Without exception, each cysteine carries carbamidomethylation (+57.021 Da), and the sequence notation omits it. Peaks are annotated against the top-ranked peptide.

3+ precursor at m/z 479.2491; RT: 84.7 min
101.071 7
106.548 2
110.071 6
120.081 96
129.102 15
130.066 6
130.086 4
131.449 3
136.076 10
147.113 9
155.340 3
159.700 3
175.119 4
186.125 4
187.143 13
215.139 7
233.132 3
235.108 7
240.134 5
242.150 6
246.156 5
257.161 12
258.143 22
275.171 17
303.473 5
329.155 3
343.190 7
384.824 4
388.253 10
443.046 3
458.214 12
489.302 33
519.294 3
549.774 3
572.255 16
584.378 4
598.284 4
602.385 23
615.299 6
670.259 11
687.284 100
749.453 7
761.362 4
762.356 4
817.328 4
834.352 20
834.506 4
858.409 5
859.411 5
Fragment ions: y1 at 147.11 | y2 at 275.17 | y3 at 388.25 | y4 at 489.30 | y5 at 602.39 | y6 at 749.45 | b2 at 343.19 | b3 at 458.21 | b4 at 572.26 | b5 at 687.28 | b6 at 834.35 | y1-H2O at 129.10 | y1-NH3 at 130.09 | y2-H2O at 257.16 | y2-NH3 at 258.14 | y5-H2O at 584.38 | b5-NH3 at 670.26 | b6-NH3 at 817.33 | int. LT-CO at 187.14 | int. LT at 215.14 | int. IQ at 242.15 | immonium Q at 101.07 | immonium F at 120.08
Best hit: RWDNDFLTIQK 99%
Precursor error: -0.1 ppm
Matched intensity: 80%
Cleavages seen: 9 of 10
From protein: Oxidoreductase (BATR1942_14725, A0ABM5M1E2)
Position in protein: 124-134
Neutral mass: 1434.725 Da
Residues the ladder does not order: R1-W2

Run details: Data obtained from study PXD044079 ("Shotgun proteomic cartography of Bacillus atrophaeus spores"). Organism(s): Bacillus atrophaeus ATCC 9372. Conditions of this sample: strain: ATCC 9372; material: spores; extract: SDS-PAGE single band, trypsin digest. The protease used was trypsin. Analysis was carried out on Q Exactive HF.